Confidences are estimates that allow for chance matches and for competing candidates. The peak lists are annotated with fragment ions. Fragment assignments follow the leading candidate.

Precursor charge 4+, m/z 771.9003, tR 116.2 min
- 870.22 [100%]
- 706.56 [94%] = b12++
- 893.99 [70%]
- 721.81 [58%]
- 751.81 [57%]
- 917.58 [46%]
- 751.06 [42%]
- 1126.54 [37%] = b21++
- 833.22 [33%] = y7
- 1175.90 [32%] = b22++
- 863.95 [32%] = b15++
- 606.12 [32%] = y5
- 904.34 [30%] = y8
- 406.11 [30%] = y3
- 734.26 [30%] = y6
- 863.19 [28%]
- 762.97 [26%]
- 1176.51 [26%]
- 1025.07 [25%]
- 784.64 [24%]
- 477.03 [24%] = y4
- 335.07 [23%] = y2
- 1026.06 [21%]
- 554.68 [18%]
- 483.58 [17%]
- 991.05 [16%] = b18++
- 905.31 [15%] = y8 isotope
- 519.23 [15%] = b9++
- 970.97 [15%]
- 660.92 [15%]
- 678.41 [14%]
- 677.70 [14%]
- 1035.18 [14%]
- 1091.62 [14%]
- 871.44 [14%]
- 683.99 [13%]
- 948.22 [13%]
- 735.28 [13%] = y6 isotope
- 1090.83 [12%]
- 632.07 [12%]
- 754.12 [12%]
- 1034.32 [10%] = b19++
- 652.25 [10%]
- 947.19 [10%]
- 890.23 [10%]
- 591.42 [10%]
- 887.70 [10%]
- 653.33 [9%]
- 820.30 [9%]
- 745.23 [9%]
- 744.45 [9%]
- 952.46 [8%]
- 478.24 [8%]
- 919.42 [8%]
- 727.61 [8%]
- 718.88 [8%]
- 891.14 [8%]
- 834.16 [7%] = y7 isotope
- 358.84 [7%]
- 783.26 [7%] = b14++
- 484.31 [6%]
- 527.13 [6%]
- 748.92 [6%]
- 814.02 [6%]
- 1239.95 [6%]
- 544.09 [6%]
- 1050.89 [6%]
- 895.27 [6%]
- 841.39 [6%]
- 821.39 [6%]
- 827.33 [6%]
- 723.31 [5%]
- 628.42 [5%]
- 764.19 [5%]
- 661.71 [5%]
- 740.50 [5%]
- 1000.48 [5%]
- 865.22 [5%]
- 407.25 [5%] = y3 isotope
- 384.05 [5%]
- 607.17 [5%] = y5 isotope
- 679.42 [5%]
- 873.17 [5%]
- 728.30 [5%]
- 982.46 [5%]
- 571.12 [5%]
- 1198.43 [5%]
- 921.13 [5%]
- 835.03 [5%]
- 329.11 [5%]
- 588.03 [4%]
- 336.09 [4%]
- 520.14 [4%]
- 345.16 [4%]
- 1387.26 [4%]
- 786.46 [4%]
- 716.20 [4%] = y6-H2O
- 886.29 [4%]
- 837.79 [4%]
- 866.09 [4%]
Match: [TMT6plex]-QVGGPVQAAAFRPGC[Carbamidomethyl]PASSLAVQEAAC[Carbamidomethyl]R
Confidence in the match: 99%
Calculated mass: 3083.5596 Da
Error: +4.0 ppm
Share of listed intensity explained: 32%
Cleavages seen: 13 of 27

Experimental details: The study covers Homo sapiens and Mus musculus. Urea lysis, reduction/alkylation, methanol-chloroform precipitation, LysC/trypsin digestion, TMT10-plex labelling, basic-pH reversed-phase fractionation (12 fractions), nanoLC C18 with SPS-MS3 on an Orbitrap Fusion. Sample details: material: hippocampus; tmt channels: Ubqln2 knockout and wild type littermates mixed; method: TMT10-plex SPS-MS3, Orbitrap Fusion; fraction: 7. The protein sample was treated with trypsin for digestion. Note that fragmentation was by CID. Fragment tolerance: 0.5 m/z.